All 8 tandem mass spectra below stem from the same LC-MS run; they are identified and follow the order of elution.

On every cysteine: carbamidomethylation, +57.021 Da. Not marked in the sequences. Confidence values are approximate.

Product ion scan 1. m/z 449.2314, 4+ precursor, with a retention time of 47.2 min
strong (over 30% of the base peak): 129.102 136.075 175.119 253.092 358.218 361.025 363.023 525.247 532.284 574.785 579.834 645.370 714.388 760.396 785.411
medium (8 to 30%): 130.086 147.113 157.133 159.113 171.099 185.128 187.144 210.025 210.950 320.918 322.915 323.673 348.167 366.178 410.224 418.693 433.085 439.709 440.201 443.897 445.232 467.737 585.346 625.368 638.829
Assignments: 130.086 = y3+++; 175.119 = y1; 323.673 = b6++; 410.224 = y8++; 467.737 = y9++; 525.247 = y10++; 574.785 = y11++; 638.829 = y12++; 645.370 = y6
Candidate sequences:
1. HGVSHKVDDSSGSIGRR	0.99
Elemental formula: C72H120N28O26 | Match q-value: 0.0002

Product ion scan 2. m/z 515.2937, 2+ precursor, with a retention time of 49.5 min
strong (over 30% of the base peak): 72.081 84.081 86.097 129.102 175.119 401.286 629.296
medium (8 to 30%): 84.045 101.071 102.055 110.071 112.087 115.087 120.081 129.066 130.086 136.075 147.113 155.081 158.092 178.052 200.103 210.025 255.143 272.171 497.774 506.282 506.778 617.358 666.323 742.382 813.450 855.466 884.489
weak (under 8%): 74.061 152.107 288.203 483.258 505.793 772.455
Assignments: 74.061 = immonium T; 86.097 = immonium L/I; 101.071 = a2; 112.087 = immonium R-NH3; 129.066 = b2; 158.092 = y1-NH3; 175.119 = y1; 200.103 = b3; 288.203 = y2; 401.286 = y3; 506.282 = prec-H2O++; 506.778 = prec-NH3++; 617.358 = y5; 629.296 = b7; 742.382 = b8; 813.450 = y7-NH3; 855.466 = b9; 884.489 = y8-NH3
Candidate sequences:
1. GAAGRTDLLR	0.99
Elemental formula: C42H76N16O14 | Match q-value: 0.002

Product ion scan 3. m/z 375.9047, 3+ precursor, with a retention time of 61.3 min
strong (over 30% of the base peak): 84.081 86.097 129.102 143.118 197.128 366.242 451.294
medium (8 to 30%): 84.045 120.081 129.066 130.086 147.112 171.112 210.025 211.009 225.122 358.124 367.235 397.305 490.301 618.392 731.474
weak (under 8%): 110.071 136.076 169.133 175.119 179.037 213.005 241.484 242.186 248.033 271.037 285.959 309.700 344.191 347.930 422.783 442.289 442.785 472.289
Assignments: 84.045 = a1; 84.081 = immonium K-NH3; 86.097 = immonium L/I; 129.102 = y1-H2O; 130.086 = y1-NH3; 143.118 = int. IG-CO; 147.112 = y1; 171.112 = int. IG; 197.128 = a2; 225.122 = b2; 242.186 = int. IK; 309.700 = y5++; 344.191 = int. KTN; 366.242 = y6++; 422.783 = y7++; 442.289 = y8-H2O++; 442.785 = y8-NH3++; 451.294 = y8++; 472.289 = y4-H2O; 490.301 = y4; 618.392 = y5; 731.474 = y6
Candidate sequences:
1. [Gln->pyro-Glu]-QIGIIKTNKK	0.99
Elemental formula: C51H92N14O14 | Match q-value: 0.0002

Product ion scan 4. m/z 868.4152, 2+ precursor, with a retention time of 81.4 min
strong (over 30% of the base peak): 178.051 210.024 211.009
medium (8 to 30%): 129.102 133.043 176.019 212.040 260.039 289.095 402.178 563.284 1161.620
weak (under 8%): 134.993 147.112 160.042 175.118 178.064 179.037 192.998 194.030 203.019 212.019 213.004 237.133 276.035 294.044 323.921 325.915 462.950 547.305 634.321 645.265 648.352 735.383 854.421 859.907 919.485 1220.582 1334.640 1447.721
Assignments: 129.102 = y1-H2O; 133.043 = immonium C(cam); 147.112 = y1; 289.095 = b2; 402.178 = b3; 645.265 = b5; 1334.640 = y11; 1447.721 = y12
Candidate sequences:
1. QCLNETLEEVEMLK	0.90
Elemental formula: C72H122N18O27S2 | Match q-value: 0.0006

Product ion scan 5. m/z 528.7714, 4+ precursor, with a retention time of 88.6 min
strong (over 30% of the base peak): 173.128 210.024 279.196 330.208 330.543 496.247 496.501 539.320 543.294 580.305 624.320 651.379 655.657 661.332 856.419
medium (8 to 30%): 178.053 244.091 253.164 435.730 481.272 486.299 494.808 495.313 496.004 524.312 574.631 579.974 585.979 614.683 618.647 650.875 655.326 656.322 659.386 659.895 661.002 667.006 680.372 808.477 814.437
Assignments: 279.196 = y4++; 481.272 = y11+++; 543.294 = y13+++; 585.979 = y14+++; 624.320 = y15+++; 667.006 = y16+++; 814.437 = y13++
Candidate sequences:
1. [Acetyl]-AQDQGEKENPMRELRIR	0.90
Elemental formula: C86H146N30O30S | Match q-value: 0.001

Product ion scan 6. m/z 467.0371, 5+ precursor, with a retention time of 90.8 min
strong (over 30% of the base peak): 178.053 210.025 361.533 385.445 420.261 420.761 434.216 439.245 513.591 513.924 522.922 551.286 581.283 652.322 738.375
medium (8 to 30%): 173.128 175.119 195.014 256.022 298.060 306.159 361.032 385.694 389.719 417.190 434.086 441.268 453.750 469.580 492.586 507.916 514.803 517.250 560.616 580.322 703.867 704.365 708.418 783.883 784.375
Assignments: 175.119 = y1; 306.159 = y2; 389.719 = b6++; 417.190 = y3-NH3; 434.216 = y3; 453.750 = b7++; 469.580 = b12+++; 522.922 = b13+++; 560.616 = b14+++; 581.283 = y4; 652.322 = y5; 703.867 = b12++; 704.365 = b12++ 13C; 783.883 = b13++
Candidate sequences:
1. HREINKQATRGDCLAFQMR	0.99
Elemental formula: C96H159N35O29S2 | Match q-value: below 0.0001

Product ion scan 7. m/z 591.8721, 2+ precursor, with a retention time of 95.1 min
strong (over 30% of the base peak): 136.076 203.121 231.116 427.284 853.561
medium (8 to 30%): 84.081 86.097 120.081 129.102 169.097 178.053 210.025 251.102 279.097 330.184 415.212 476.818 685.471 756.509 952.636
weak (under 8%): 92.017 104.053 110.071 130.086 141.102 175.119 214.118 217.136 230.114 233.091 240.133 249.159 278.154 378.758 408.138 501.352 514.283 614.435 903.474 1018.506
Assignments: 84.081 = immonium K-NH3; 86.097 = immonium L/I; 104.053 = immonium M; 141.102 = int. PA-CO; 169.097 = int. PA; 175.119 = y1; 203.121 = a2; 231.116 = b2; 240.133 = int. PAA; 330.184 = b3; 378.758 = y7++; 427.284 = y8++; 476.818 = y9++; 501.352 = y4; 614.435 = y5; 685.471 = y6; 756.509 = y7; 853.561 = y8; 952.636 = y9
Candidate sequences:
1. MVVPAALKVVR	0.99
Elemental formula: C54H99N15O12S | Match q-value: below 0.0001

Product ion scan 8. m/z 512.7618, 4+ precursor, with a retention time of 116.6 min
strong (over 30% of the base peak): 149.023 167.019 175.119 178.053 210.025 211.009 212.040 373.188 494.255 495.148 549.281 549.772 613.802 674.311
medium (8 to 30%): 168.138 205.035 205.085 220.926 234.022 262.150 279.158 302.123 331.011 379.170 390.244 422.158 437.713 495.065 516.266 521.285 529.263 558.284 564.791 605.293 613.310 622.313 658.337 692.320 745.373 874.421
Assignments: 175.119 = y1; 262.150 = y2; 373.188 = y6++; 390.244 = y3; 437.713 = y7++; 494.255 = y8++; 521.285 = y4; 529.263 = b5; 549.281 = y9-H2O++; 549.772 = y9-NH3++; 558.284 = y9++; 613.310 = y10-H2O++; 613.802 = y10-NH3++; 622.313 = y10++; 658.337 = y5; 674.311 = b6-H2O; 692.320 = b6; 745.373 = y6; 874.421 = y7
Candidate sequences:
1. LGTQEYLQQLESHMKSR	0.99
Elemental formula: C87H142N26O29S | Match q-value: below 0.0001

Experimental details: Species in the dataset: Homo sapiens and Mus musculus. The protein sample was treated with trypsin for digestion. MS/MS acquired on Q Exactive.